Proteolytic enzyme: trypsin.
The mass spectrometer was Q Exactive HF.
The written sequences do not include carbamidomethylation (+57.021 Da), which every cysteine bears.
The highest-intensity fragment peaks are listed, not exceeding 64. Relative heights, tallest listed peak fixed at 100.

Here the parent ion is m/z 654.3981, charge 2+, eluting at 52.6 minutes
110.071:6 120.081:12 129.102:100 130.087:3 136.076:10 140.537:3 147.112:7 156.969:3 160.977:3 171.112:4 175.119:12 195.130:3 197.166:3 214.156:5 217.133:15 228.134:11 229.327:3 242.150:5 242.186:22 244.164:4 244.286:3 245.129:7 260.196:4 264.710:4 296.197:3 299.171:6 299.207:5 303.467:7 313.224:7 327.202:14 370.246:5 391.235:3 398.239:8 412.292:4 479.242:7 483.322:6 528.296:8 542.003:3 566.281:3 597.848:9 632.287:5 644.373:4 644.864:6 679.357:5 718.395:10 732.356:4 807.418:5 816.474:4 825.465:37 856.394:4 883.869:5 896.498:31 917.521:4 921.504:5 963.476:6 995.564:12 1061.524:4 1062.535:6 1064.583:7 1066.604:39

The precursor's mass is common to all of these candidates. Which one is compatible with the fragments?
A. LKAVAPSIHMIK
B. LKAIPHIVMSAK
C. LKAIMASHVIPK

Candidate A: LKAVAPSIHMIK.

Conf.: high
Explained peaks:
110.071	immonium H
129.102	y1-H2O
130.087	y1-NH3
147.112	y1
242.150	int(AVA)
242.186	b2
260.196	y2
296.197	b3-NH3
299.207	int(KAV)
313.224	b3
370.246	int(KAVA)
391.235	y3
412.292	b4
483.322	b5
528.296	y4
597.848	y11^2
679.357	int(PSIHMI)
825.465	y7
896.498	y8
995.564	y9
1066.604	y10